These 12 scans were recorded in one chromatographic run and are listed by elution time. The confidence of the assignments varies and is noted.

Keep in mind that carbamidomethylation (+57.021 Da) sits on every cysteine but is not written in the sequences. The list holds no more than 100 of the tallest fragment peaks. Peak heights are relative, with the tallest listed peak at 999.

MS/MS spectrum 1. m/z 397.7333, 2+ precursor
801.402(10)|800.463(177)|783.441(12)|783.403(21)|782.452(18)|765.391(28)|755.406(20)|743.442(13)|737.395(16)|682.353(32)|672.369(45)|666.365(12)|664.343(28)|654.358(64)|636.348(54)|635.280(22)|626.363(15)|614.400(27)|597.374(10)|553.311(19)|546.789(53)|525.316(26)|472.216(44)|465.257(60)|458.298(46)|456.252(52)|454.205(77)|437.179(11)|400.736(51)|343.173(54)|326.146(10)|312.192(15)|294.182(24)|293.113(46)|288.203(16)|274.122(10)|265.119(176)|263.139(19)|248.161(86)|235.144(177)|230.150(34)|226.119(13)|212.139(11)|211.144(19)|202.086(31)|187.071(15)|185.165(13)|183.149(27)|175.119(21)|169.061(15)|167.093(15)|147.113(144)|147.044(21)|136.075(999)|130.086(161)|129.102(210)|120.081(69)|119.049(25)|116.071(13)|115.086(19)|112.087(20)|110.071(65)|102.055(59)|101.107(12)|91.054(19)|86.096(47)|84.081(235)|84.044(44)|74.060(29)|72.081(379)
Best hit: none found
Observed mass: 793.452 Da

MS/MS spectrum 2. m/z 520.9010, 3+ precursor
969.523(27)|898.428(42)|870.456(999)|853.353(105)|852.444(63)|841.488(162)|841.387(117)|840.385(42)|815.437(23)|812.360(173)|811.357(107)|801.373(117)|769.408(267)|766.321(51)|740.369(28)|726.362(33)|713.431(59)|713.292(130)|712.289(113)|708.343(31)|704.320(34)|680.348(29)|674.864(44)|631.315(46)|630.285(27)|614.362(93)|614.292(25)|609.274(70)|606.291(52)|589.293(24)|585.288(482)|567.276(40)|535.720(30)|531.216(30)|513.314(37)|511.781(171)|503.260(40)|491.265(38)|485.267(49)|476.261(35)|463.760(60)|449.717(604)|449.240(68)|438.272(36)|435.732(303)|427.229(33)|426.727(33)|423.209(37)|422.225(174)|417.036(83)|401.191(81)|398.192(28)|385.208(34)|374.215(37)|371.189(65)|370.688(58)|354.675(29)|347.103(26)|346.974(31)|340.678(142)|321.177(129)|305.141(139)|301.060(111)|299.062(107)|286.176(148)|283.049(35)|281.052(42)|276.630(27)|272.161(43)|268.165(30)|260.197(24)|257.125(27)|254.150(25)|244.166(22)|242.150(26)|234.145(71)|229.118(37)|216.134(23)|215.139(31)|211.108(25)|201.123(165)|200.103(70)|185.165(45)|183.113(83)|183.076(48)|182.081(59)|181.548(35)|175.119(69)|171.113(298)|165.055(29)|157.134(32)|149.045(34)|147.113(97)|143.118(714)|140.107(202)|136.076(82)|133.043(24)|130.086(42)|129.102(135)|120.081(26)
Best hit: (+42.01)-SRHEGVSCDACLK
ID confidence: 90%
Other possibilities: none close
Modified residues: acetylation on the N-terminus | Mass error: -0.6 ppm | Intensity explained: 10% | From protein: E3 ubiquitin-protein ligase KCMF1 (KCMF1, Q9P0J7) | Observed mass: 1559.681 Da | Order taken from the database: S1-H3, A10-C11
Fragment assignments: y1-H2O at 129.102, y1-NH3 at 130.086, imm. C(cam) at 133.043, y1 at 147.113, y2 at 260.197, b4++ at 276.630, b5++ at 305.141, b6++ at 354.675, b7++ at 398.192, b3 at 423.209, y4 at 491.265, b9++ at 535.720, y5 at 606.291, b5 at 609.274, a6 at 680.348, b6 at 708.343, y6 at 766.321, y7 at 853.353

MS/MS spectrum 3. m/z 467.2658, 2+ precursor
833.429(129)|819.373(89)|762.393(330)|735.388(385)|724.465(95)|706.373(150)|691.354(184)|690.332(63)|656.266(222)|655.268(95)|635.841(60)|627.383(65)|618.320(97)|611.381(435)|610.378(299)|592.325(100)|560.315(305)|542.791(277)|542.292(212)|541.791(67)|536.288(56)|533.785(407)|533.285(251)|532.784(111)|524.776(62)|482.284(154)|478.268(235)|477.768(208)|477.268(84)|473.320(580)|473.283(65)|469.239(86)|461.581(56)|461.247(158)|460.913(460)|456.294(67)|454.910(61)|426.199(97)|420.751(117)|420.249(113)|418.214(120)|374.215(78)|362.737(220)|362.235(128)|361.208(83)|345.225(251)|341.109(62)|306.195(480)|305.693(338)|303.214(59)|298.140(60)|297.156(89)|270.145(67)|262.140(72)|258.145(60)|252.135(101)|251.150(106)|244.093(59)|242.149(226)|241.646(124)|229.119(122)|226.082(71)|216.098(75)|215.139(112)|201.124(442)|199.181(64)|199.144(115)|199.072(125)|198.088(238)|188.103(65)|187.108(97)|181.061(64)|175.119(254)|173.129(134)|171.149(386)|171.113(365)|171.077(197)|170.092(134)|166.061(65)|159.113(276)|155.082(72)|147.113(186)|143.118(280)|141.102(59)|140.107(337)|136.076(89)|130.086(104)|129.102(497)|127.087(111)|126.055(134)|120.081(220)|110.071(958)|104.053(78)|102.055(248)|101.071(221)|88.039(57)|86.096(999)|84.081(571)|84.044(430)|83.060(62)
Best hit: VVSSSIVDK
ID confidence: 45%
Other possibilities: none of these (55%)
Observed mass: 932.517 Da
Fragment assignments: imm. K-NH3 at 84.081, imm. L/I at 86.096, imm. D at 88.039, y1-H2O at 129.102, y1-NH3 at 130.086, y1 at 147.113, a2 at 171.149, b2 at 199.144, y2 at 262.140, y3 at 361.208, y7 at 735.388

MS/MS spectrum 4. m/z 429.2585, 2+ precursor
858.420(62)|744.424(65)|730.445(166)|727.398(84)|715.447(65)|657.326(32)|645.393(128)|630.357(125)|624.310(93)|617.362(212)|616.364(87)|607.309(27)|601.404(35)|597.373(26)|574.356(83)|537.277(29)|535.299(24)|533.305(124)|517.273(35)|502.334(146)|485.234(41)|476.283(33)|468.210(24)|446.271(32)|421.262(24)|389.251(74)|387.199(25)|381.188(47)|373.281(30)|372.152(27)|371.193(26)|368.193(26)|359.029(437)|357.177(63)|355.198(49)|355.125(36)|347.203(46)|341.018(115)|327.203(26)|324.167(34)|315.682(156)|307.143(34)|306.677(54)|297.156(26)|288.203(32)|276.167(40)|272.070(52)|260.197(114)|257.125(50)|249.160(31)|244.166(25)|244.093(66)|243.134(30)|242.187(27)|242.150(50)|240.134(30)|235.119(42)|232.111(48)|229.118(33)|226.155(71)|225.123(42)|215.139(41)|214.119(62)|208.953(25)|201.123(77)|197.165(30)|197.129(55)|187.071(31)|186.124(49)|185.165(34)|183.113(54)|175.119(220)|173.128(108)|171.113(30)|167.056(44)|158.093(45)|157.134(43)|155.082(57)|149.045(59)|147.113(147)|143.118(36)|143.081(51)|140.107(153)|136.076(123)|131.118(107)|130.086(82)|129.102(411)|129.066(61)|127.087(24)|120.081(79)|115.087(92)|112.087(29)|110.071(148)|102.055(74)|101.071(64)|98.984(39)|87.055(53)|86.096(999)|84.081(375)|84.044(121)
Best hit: LQNEILK
ID confidence: 65%
Other possibilities: none of these (35%)
Observed mass: 856.502 Da
Fragment assignments: imm. E-H2O at 84.044, imm. K-NH3 at 84.081, imm. L/I at 86.096, imm. N at 87.055, imm. Q at 101.071, imm. E at 102.055, y1-H2O at 129.102, y1-NH3 at 130.086, y1 at 147.113, b2-NH3 at 225.123, b2 at 242.150, y2-H2O at 242.187, y2 at 260.197, internal NEI at 357.177, internal QNE at 372.152, y3 at 373.281, b4-NH3 at 468.210, b4 at 485.234, y5 at 616.364, y6-NH3 at 727.398, y6 at 744.424

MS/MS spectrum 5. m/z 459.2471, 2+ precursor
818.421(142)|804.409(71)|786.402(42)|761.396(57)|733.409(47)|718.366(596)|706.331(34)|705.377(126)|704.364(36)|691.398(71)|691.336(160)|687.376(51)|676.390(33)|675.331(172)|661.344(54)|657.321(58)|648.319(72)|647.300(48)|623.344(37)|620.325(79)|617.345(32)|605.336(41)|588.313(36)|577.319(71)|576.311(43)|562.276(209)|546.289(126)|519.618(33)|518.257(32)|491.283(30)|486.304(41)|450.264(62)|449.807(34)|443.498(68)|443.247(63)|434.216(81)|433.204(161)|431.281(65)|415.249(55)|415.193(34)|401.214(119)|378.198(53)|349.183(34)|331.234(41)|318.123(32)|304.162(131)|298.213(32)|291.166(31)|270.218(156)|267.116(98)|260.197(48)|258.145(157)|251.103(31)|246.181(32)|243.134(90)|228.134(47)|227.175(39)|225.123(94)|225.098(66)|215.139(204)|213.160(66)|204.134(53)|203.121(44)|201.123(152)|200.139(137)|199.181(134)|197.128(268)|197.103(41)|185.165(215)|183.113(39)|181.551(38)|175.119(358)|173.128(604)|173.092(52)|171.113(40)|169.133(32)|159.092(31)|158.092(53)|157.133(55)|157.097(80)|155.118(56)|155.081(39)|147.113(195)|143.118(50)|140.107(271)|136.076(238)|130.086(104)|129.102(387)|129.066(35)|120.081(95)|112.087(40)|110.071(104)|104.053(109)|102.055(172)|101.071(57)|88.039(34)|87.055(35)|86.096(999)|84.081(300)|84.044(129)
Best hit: VGGSMLTPR
ID confidence: 99%
Other possibilities: none close
Modified residues: none | Mass error: -0.4 ppm | Intensity explained: 21% | From protein: Receptor-type tyrosine-protein phosphatase F (PTPRF, P10586) | Observed mass: 916.480 Da | Order taken from the database: G3-S4, L6-P8
Fragment assignments: imm. L/I at 86.096, imm. M at 104.053, imm. R-NH3 at 112.087, a2 at 129.102, b2 at 157.097, y1-NH3 at 158.092, y1 at 175.119, y4 at 486.304, y5 at 617.345, y7 at 761.396, y8 at 818.421
Likely also present: SLGVQVCR, charge 2, m/z 459.74; its peaks: b2 at 201.123, b3 at 258.145, y3 at 434.216, y4 at 562.276, y5 at 661.344, y6 at 718.366

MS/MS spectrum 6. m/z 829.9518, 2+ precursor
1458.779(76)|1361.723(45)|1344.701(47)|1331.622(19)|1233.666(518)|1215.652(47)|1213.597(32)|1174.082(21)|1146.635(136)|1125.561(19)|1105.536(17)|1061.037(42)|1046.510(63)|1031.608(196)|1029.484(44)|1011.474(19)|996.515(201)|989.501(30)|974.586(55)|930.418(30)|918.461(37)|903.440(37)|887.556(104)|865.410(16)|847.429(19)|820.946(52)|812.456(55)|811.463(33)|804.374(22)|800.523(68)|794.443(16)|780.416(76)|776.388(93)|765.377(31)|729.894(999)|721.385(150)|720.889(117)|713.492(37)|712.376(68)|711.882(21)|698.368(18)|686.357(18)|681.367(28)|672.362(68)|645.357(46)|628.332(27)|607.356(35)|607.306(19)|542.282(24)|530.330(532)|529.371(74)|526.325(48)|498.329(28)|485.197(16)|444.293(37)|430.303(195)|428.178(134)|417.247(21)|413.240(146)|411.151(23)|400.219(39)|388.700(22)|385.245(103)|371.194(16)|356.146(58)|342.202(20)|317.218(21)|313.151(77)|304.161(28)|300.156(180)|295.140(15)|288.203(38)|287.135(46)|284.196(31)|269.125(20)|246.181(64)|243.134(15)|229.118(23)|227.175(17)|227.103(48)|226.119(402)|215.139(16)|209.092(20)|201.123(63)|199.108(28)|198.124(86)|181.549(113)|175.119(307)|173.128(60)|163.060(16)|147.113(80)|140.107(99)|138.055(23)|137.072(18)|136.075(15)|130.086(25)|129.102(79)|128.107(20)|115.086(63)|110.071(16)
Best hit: no reliable match
Observed mass: 1657.889 Da

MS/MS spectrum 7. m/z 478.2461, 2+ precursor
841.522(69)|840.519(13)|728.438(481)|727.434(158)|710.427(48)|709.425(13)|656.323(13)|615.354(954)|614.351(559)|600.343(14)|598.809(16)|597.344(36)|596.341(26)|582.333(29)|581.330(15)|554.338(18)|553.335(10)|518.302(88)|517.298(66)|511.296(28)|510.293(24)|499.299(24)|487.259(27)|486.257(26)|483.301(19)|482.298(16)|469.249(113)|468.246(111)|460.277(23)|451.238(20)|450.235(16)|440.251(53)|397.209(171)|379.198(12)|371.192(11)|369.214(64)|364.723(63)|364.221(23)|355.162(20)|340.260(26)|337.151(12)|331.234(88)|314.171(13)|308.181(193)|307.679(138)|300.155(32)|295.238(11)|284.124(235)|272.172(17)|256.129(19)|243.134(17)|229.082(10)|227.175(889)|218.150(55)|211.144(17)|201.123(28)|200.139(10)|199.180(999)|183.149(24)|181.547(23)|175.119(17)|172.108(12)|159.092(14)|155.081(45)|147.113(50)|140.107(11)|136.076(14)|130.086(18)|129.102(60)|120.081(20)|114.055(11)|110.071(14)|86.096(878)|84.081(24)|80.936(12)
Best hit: none found
Observed mass: 954.478 Da

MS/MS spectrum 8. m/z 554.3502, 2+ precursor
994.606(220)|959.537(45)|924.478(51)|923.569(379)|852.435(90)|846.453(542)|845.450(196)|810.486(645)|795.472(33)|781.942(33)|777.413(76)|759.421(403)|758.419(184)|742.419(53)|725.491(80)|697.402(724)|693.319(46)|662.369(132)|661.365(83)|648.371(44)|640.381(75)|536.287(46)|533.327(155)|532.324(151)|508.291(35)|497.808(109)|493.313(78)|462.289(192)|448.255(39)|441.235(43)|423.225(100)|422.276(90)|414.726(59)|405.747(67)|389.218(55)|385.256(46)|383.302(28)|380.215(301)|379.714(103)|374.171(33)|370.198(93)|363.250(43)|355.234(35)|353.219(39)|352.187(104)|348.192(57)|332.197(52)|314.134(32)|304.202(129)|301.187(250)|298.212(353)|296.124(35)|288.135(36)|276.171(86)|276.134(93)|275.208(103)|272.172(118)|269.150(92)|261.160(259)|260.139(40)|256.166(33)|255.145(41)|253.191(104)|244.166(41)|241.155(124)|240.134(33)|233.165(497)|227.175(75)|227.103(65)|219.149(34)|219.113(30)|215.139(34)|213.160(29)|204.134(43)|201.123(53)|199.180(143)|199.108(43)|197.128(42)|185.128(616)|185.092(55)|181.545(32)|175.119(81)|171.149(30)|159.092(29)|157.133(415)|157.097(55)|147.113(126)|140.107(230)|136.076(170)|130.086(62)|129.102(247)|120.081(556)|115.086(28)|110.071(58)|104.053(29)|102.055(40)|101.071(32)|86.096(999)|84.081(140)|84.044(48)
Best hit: IAILGFAFKK
ID confidence: 99%
Other possibilities: none close
Modified residues: none | Mass error: +0.6 ppm | Intensity explained: 50% | From protein: UDP-glucose 6-dehydrogenase (UGDH, O60701) | Observed mass: 1106.686 Da | Order taken from the database: none
Fragment assignments: imm. K-NH3 at 84.081, imm. L/I at 86.096, imm. F at 120.081, y1-H2O at 129.102, y1-NH3 at 130.086, y1 at 147.113, a2 at 157.133, b2 at 185.128, internal IL-CO at 199.180, internal FA at 219.113, internal IL at 227.175, y2 at 275.208, internal GFA at 276.134, internal FK at 276.171, b3 at 298.212, internal AILG at 355.234, internal LGFA at 389.218, y7++ at 405.747, y3 at 422.276, y8++ at 462.289, y4 at 493.313, y9++ at 497.808, y5 at 640.381, y6 at 697.402, y7 at 810.486, y8 at 923.569, y9 at 994.606
Likely also present: FLSPEFIPR, charge 2, m/z 553.31; its peaks: y1 at 175.119, b2 at 261.160, y2 at 272.172, b3 at 348.192, y3 at 385.256, y4 at 532.324, y5 at 661.365, y6 at 758.419, y7 at 845.450

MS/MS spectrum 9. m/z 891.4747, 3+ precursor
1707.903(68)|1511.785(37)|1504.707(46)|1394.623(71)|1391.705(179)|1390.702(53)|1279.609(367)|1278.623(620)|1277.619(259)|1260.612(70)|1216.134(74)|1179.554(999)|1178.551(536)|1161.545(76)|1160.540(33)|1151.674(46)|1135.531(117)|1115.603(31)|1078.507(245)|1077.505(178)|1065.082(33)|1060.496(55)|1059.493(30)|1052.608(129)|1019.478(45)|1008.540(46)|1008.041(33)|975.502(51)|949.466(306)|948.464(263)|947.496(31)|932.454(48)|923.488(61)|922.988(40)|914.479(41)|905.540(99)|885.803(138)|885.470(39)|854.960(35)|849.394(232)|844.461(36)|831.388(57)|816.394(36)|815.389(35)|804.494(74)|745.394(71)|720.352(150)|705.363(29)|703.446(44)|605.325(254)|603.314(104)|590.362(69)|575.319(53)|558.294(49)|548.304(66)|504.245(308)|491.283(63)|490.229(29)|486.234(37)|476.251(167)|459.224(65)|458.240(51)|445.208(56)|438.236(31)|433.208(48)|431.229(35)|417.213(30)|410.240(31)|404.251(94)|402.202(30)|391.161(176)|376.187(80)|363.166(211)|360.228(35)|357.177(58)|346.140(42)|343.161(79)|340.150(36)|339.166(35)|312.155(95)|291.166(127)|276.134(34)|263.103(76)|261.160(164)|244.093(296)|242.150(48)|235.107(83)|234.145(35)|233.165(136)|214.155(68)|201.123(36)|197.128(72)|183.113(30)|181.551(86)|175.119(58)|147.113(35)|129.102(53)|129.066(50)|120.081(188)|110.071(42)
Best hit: QLDSTIGIHPVCAEVFTTLSVTKR
ID confidence: 99%
Other possibilities: none close
Modified residues: only the fixed ones | Mass error: +0.7 ppm | Intensity explained: 15% | From protein: Thioredoxin reductase 1, cytoplasmic (TXNRD1, Q16881) | Observed mass: 2671.402 Da | Order taken from the database: Q1-L2, S4-I6, G7-I8, P10-V11, C12-E14, S20-K23
Fragment assignments: imm. H at 110.071, imm. F at 120.081, y1 at 175.119, a2 at 214.155, b2 at 242.150, b3-H2O at 339.166, b3-NH3 at 340.150, b3 at 357.177, y5 at 590.362, y6 at 703.446, y7 at 804.494, prec-H2O+++ at 885.470, prec-NH3+++ at 885.803, y8 at 905.540, y16-NH3++ at 914.479, y16++ at 922.988, y16++ isotope at 923.488, b9-H2O at 947.496, y18++ at 1008.041, y18++ isotope at 1008.540, y9 at 1052.608, y10 at 1151.674, y22++ at 1216.134, b14-NH3 at 1504.707, y13 at 1511.785, y15 at 1707.903

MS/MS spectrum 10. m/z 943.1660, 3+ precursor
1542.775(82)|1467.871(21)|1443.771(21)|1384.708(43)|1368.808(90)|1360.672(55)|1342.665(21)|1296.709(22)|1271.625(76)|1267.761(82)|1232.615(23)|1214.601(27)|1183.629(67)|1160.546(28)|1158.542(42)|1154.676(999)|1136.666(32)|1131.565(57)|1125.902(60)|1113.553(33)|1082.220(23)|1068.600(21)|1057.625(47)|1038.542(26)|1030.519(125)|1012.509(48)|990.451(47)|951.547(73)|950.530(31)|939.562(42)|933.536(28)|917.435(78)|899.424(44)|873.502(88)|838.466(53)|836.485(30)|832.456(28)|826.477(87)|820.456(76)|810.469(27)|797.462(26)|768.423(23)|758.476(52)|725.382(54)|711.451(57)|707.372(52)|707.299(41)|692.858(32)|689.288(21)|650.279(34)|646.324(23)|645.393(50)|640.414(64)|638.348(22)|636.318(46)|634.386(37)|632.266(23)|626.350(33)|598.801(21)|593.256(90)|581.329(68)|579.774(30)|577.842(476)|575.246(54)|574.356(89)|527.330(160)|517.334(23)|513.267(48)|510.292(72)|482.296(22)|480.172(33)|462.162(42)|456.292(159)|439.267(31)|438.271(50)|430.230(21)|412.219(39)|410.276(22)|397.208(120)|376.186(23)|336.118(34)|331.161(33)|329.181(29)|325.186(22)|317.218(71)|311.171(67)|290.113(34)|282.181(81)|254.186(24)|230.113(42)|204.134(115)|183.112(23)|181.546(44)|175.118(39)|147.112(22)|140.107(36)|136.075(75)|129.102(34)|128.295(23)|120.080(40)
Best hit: unassigned
Observed mass: 2826.476 Da

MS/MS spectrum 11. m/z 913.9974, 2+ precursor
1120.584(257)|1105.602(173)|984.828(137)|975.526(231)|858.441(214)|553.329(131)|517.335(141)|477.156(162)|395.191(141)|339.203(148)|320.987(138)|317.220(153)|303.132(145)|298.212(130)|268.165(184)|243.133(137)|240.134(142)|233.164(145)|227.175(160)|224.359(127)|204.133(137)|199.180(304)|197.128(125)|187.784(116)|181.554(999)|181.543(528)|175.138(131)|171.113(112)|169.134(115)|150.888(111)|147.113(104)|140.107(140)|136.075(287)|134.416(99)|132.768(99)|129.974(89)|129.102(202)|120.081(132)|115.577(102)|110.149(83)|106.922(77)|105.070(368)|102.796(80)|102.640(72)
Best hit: no confident match
Observed mass: 1825.980 Da

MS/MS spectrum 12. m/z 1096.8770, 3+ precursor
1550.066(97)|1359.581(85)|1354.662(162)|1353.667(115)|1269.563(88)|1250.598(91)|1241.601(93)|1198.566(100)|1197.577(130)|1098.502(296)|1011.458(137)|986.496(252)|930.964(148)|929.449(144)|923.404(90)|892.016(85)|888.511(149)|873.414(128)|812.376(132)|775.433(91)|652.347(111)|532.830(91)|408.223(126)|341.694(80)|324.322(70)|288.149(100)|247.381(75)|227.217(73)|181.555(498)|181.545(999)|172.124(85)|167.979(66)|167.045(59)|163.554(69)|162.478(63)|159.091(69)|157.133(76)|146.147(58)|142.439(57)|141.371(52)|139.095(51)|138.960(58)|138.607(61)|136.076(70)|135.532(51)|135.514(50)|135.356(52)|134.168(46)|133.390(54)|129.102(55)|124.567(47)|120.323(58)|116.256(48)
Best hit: AITISSALQAGTVWVNCYGVVSAQCPFGGFK
ID confidence: 60%
Other possibilities: none of these (40%)
Observed mass: 3287.609 Da
Fragment assignments: y1-H2O at 129.102, imm. Y at 136.076, a2 at 157.133, imm. W at 159.091, y4 at 408.223, y6 at 652.347, y7 at 812.376, y8-NH3 at 923.404, y9 at 1011.458, y10 at 1098.502, y11 at 1197.577, y13 at 1353.667, y13 isotope at 1354.662

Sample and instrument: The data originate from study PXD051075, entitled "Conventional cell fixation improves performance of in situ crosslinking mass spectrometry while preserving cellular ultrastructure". Species listed for the study: Escherichia coli and Homo sapiens. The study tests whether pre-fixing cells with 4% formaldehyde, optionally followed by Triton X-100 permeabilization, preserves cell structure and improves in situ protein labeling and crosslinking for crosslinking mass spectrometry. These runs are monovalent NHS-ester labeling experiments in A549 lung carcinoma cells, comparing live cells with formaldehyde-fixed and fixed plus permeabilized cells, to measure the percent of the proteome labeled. Conditions of this sample: strain: A549; material: cells; treatment: no fixation; dose: 1 mM labeling reagent; time: 30 min labeling; medium: Ham's F-12K with 10% FBS. The digesting enzyme was trypsin. For these measurements the instrument was Orbitrap Eclipse and fragmentation was done by HCD.